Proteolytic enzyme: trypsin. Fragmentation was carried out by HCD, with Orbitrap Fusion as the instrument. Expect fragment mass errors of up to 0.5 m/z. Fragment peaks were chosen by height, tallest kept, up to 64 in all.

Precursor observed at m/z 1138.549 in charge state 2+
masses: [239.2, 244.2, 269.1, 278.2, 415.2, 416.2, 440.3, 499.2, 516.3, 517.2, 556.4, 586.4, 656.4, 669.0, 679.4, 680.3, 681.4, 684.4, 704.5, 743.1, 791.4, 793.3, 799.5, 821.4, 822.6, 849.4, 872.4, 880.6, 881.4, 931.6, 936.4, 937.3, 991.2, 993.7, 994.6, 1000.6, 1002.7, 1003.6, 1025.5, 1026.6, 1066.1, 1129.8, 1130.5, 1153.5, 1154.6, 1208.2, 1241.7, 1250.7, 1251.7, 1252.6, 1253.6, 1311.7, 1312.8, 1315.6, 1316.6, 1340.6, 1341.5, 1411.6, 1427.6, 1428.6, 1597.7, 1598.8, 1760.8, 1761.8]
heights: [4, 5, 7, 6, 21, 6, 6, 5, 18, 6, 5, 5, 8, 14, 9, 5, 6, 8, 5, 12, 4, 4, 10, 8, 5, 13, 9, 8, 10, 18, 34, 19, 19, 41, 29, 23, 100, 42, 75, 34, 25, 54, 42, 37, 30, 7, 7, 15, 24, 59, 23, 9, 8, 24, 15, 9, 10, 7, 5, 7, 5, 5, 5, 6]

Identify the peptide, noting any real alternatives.
RQTLGQHDFSAGEGLYTHMK (confident, 99%)

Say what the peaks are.
278.2: y2 | 415.2: y3 | 416.2: y3 isotope | 516.3: y4 | 517.2: y4 isotope | 556.4: b5 | 656.4: a6 | 679.4: y5 | 684.4: b6 | 743.1: b14++ | 793.3: a7 | 799.5: b15++ | 821.4: b7 | 849.4: y7 | 931.6: b17++ | 936.4: b8 | 937.3: b8 isotope | 1129.8: precursor-H2O++ | 1153.5: b10-NH3 | 1154.6: b10-NH3 isotope | 1241.7: b11 | 1340.6: y12 | 1427.6: b13 | 1597.7: b15 | 1598.8: b15 isotope

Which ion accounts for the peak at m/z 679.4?
Peak at m/z 679.4, assigned y5: the last 5 residues (YTHMK), charge 1+.

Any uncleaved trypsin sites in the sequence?
Missed sites: 1, after R1.

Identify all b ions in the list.
b5, b6, b7, b8, b11, b13, b14, b15 and b17.

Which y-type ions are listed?
y2, y3, y4, y5, y7 and y12.